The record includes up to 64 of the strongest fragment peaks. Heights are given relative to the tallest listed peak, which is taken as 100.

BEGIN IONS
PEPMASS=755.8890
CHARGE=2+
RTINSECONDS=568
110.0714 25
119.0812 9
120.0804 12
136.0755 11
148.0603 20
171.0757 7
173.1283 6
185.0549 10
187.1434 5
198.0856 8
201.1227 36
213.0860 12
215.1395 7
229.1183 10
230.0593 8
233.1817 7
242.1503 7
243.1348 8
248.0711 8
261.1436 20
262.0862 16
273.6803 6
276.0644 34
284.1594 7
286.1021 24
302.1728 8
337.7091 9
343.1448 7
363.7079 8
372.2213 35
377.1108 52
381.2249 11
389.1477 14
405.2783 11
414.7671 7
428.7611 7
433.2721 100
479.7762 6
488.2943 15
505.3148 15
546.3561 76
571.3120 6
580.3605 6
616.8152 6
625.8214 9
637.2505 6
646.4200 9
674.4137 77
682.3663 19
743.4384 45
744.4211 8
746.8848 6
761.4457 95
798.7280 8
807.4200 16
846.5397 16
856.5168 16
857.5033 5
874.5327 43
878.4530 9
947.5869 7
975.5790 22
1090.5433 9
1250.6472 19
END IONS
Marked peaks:
148.0603 → y1 +E
261.1436 → y2 +L
637.2505 → y5 +TC[Carbamidomethyl]D
433.2721 → b1 +[TMTpro]-Q
546.3561 → b2 +L
674.4137 → b3 +Q
761.4457 → b4 +S
874.5327 → b5 +L
975.5790 → b6 +T
1250.6472 → b8 +C[Carbamidomethyl]D
243.1348 → y2-18
743.4384 → b4-18
744.4211 → b4-17
856.5168 → b5-18
857.5033 → b5-17
405.2783 → a1
646.4200 → a3
846.5397 → a5
947.5869 → a6
746.8848 → prec-18(2+)
173.1283 → int SL-28
187.1434 → int LT-28
201.1227 → int SL
215.1395 → int LT
229.1183 → int DL
242.1503 → int LQ
248.0711 → int C[Carbamidomethyl]D-28
262.0862 → int TC[Carbamidomethyl]
276.0644 → int C[Carbamidomethyl]D
284.1594 → int SLT-18
302.1728 → int SLT
377.1108 → int TC[Carbamidomethyl]D
389.1477 → int C[Carbamidomethyl]DL
Leading candidate: [TMTpro]-QLQSLTC[Carbamidomethyl]DLE, very strong, 99%
Modifications: a TMTpro tag on the N-terminus and carbamidomethylation on C7 | From protein: Glial fibrillary acidic protein (GFAP, P14136) | Protein positions: 288-297 | Organism: Homo sapiens | Precursor neutral mass: 1509.763 Da | Peptide ends: one end was not made by the enzyme

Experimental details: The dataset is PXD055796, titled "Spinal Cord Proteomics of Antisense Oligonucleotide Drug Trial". The sample was prepared from Homo sapiens. Conditions of this sample: run type: fraction series; material: spinal cord tissue; extract: high-pH reversed-phase peptide fraction; fraction: 56. Enzyme: trypsin. Instrument and fragmentation method: Orbitrap Astral, HCD.